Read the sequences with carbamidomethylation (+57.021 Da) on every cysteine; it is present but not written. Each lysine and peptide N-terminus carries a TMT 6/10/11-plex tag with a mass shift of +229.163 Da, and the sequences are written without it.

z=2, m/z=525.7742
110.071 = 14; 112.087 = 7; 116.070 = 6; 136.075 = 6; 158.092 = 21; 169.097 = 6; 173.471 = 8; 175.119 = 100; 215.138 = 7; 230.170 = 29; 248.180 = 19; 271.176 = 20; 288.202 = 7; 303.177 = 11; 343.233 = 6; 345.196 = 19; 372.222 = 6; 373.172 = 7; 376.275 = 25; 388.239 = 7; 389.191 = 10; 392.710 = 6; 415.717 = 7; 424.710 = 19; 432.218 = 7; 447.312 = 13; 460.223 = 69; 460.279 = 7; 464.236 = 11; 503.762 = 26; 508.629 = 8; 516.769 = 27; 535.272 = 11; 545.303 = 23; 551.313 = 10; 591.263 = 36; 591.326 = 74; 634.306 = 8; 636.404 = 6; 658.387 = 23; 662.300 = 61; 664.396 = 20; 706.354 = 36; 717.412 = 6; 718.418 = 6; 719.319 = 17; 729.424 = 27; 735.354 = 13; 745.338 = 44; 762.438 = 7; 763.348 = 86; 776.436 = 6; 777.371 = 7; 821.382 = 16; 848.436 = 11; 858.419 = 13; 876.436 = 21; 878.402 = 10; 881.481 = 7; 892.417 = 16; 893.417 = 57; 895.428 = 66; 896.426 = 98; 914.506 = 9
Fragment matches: 175.12 y(1) +R, 288.20 y(2) +L, 591.33 y(5) +MAT, 706.35 y(6) +D, 345.20 b(1) +D, 460.22 b(2) +D, 591.26 b(3) +M, 662.30 b(4) +A, 763.35 b(5) +T, 876.44 b(6) +L, 158.09 y(1)-NH3, 271.18 y(2)-NH3, 372.22 y(3)-NH3, 745.34 b(5)-H2O, 858.42 b(6)-H2O, 634.31 a(4), 735.35 a(5), 848.44 a(6), 516.77 prec-H2O++, 215.14 int(TL), 112.09 R-NH3 immonium, 230.17 intact tag
Peptide candidates:
1) DDMATLR [99%]
Modified residues: only the fixed ones
Theoretical neutral mass: 1049.5378 Da
Matched intensity: 51%
Backbone bonds with an ion: 6 of 6
From protein: Eukaryotic translation initiation factor 3 subunit G (TIF35, G0S5V8)
Taxon: Chaetomium thermophilum
Neutral mass: 1049.534 Da
Order not fixed by the main ion series: none

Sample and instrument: The sample was obtained from Thermochaetoides thermophila. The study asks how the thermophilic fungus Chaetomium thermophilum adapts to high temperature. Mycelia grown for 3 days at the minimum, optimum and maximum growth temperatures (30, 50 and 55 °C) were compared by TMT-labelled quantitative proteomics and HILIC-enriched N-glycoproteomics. Sample details: strain: CGMCC 3.17990; material: mycelium; medium: CCM medium; time: 3 days growth; temperature: 30, 50 and 55 °C mixed in one TMT set; fraction: 5. Digestion protease: trypsin. These are HCD spectra acquired on Q Exactive Plus.